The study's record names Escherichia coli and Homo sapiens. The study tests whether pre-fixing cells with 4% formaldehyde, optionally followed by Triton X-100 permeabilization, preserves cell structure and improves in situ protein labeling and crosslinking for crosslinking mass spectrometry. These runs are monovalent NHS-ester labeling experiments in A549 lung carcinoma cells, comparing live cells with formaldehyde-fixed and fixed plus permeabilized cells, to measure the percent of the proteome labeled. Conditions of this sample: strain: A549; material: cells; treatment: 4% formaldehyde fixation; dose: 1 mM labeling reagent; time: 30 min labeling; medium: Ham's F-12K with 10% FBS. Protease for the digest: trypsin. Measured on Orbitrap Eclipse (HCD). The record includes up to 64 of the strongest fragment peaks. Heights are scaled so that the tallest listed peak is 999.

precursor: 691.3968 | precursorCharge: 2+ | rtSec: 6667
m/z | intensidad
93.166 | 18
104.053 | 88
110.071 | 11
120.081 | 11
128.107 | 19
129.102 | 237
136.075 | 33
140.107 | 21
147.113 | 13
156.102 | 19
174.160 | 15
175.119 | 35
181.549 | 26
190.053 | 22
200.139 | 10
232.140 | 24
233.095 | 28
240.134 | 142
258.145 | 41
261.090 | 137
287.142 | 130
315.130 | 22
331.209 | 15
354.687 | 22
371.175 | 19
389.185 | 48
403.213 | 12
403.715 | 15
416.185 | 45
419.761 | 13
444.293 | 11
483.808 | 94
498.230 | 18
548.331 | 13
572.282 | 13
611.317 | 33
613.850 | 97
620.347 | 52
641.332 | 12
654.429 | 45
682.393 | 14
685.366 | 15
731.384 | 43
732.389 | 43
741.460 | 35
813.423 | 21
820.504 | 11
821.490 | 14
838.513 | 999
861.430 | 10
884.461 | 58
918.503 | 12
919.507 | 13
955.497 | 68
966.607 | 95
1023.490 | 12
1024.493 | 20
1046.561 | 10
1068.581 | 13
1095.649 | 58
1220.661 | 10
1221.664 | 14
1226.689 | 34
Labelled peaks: -
Putative IDs: unidentified
Observed mass: 1380.779 Da